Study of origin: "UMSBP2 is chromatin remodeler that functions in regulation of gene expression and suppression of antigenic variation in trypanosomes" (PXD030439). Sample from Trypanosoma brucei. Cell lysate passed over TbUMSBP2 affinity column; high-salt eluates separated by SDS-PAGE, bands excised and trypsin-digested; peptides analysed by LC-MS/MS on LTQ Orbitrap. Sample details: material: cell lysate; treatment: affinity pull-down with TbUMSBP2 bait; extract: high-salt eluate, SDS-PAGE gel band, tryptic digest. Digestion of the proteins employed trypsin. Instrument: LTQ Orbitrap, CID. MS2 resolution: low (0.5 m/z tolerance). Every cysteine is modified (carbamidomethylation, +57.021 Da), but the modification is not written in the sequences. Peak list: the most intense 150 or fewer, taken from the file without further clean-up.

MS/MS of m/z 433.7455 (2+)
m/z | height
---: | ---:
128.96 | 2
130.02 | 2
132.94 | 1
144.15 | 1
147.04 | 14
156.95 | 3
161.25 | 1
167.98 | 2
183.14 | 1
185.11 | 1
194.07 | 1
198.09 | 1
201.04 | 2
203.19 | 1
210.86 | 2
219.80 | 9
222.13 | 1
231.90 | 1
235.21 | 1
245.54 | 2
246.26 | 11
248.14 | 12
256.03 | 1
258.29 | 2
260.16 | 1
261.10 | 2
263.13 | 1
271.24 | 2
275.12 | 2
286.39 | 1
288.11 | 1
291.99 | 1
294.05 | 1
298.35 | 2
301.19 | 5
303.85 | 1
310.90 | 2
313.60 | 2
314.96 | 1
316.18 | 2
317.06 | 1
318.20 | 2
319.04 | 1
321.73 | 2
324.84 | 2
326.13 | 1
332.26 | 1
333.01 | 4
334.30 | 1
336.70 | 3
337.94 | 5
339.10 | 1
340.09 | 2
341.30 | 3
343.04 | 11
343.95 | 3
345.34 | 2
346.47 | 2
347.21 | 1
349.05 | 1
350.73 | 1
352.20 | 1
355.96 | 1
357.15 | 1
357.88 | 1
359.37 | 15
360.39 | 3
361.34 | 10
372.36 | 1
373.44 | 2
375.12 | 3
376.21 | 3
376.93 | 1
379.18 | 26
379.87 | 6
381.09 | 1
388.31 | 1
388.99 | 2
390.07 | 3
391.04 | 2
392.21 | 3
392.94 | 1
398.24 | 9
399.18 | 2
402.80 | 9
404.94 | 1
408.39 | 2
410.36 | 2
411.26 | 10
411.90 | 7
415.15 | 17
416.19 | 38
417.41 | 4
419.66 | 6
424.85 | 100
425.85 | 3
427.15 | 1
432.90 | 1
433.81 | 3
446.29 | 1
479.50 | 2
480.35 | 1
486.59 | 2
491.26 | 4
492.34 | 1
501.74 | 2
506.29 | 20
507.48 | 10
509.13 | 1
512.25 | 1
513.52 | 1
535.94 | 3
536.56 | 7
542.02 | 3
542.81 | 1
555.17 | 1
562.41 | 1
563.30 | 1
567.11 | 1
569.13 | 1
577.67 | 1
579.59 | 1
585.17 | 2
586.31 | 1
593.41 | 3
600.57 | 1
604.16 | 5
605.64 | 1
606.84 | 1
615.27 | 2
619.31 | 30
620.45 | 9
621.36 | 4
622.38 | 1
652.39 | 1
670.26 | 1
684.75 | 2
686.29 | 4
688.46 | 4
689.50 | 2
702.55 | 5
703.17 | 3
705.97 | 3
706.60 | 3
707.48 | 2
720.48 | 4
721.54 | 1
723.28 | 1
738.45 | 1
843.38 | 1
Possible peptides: {"CSLFLVK": "confident"}
Elemental formula: C40H67N9O10S; Calculated monoisotopic mass: 865.4732 Da; Precursor error: +3.8 ppm; Source protein: Phosphodiesterase (Tb09.160.3590, Q38F46); Location: 255-261; Measured neutral mass: 865.476 Da; Residues whose order the peaks leave open: none
Marked peaks: y1 at 147.04, y2 at 246.26, b2 at 248.14, y3-H2O at 341.30, b3-H2O at 343.04, y3 at 359.37, y3 isotope at 360.39, b3 at 361.34, parent-H2O^2 at 424.85, y4 at 506.29, y5 at 619.31, y5 isotope at 620.45, y6-H2O at 688.46, y6-H2O isotope at 689.50, b6-H2O at 702.55, y6 at 706.60, y6 isotope at 707.48, b6 at 720.48, b6 isotope at 721.54